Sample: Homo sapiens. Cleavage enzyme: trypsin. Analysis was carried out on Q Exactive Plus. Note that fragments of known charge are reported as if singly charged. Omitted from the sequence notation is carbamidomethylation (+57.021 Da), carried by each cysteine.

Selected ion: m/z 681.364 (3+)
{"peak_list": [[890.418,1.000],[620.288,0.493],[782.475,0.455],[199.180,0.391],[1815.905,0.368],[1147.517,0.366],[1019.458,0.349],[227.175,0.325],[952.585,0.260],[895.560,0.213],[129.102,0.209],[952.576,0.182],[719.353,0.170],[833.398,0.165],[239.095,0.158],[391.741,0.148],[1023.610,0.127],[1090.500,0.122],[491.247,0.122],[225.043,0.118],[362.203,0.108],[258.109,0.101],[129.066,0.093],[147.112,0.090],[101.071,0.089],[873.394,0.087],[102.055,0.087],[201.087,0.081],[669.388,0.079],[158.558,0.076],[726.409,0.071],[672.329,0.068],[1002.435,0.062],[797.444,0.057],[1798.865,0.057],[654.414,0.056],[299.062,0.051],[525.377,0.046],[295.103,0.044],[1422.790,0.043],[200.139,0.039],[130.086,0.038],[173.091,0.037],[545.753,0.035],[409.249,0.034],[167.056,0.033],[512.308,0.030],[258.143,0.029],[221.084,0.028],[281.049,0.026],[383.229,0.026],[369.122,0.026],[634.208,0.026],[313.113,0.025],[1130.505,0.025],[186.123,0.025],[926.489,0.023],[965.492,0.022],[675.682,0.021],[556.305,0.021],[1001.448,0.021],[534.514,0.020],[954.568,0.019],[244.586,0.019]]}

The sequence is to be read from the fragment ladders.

Since the precursor at m/z 681.364 has charge 3+, its neutral mass is 2041.070 Da.

y series (read from the C-terminus; start 19.018, water plus a proton):
y1 147.112: +128.094 = K
y3 362.203: +215.091 = perhaps N + T, or Q + S (order unknown)
y4 491.247: +129.044 = E
y5 620.288: +129.041 = E
y6 719.353: +99.065 = V
y7 833.398: +114.045 = N
y8 890.418: +57.020 = G
y9 1019.458: +129.040 = E
y10 1090.500: +71.042 = A
y11 1147.517: +57.017 = G
y(n) 1815.905: +668.388 = unidentified residues
MH+ minus the last y ion: 226.17 = tentatively L/I + L/I

b ladder, starting at 1.007 for a proton, read from the N-terminus:
b2 227.175: +226.168 = tentatively L/I + L/I
b(n) 525.377: +298.202 = unidentified residues
b(n) 654.414: +129.037 = E
b(n) 782.475: +128.061 = Q
b(n) 895.560: +113.085 = L/I
b(n) 952.585: +57.025 = G
b(n) 1023.610: +71.025 = A
b(n) 1422.790: +399.180 = unidentified residues

The steps fix <gap 226.168><gap 298.202>EQLGAEGNVEE<gap 215.091>K, where a mass stands for residues that they leave open. L = Leu or Ile.

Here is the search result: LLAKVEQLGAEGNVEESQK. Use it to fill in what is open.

LL weighs 226.168, for the gap of 226.168.
AKV weighs 298.200, for the gap of 298.202.
SQ weighs 215.091, for the gap of 215.091.
Total: 2041.069 Da calculated, 2041.070 Da from the precursor.

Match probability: 99%
Annotated peaks: Imm-Q = 101.071, Imm-E = 102.055, int(GA) = 129.066, y1-H2O = 129.102, y1-NH3 = 130.086, y1 = 147.112, y3-NH3 2+ = 173.091, a2 = 199.180, int(AK) = 200.139, int(AE) = 201.087, b2 = 227.175, int(EQ) = 258.109, y2-NH3 = 258.143, y3 = 362.203, b7-NH3 2+ = 383.229, b7 2+ = 391.741, y4 = 491.247, b10 2+ = 512.308, b5 = 525.377, y10 2+ = 545.753, y5 = 620.288, b6 = 654.414, parent-NH3 3+ = 675.682, y6 = 719.353, b7 = 782.475, y7 = 833.398, y8-NH3 = 873.394, y8 = 890.418, b8 = 895.560, b9 = 952.585, y9-H2O = 1001.448, y9-NH3 = 1002.435, y9 = 1019.458, b10 = 1023.610, y10 = 1090.500, y11 = 1147.517, b14 = 1422.790, y17-NH3 = 1798.865, y17 = 1815.905